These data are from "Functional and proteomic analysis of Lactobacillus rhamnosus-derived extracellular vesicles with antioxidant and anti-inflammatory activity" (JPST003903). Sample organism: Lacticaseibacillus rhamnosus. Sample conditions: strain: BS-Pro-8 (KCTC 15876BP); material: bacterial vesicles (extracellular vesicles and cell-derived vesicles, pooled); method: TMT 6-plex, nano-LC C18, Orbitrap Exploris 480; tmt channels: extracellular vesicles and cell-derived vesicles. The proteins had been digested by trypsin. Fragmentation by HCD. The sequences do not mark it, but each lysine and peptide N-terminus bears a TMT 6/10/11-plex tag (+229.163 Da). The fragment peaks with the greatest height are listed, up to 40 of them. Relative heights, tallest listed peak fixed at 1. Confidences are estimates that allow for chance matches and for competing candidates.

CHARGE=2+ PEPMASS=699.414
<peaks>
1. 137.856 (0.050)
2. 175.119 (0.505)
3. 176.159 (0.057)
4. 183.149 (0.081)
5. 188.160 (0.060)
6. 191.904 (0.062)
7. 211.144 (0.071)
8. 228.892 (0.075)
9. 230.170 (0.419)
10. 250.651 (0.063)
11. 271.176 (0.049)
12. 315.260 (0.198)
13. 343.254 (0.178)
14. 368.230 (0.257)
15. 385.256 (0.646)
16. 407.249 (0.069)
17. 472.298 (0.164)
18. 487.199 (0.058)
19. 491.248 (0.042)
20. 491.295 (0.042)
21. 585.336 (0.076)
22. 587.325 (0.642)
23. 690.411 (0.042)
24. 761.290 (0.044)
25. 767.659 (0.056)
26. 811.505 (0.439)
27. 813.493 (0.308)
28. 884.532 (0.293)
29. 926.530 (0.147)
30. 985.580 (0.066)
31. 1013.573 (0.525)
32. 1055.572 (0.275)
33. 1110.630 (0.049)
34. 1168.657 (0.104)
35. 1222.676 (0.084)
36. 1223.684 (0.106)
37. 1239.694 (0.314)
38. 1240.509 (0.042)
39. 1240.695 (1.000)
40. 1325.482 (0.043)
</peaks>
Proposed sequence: IEDIIAEPIR - secure
Modifications: only the fixed ones | Molecular formula: C60[13C]4H109N14[15N]O19 | Calculated monoisotopic mass: 1396.8129 Da | Backbone bonds with an ion: 8 of 9 | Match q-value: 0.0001
Identified fragments: {"y1": 175.119, "PI-CO internal": 183.149, "PI internal": 211.144, "whole tag": 230.170, "y2-NH3": 271.176, "a1": 315.260, "b1": 343.254, "y3-NH3": 368.230, "y3": 385.256, "b2": 472.298, "y5": 585.336, "b3": 587.325, "p-H2O++": 690.411, "y7": 811.505, "b5": 813.493, "b6": 884.532, "y8": 926.530, "a7": 985.580, "b7": 1013.573, "y9": 1055.572, "b8": 1110.630}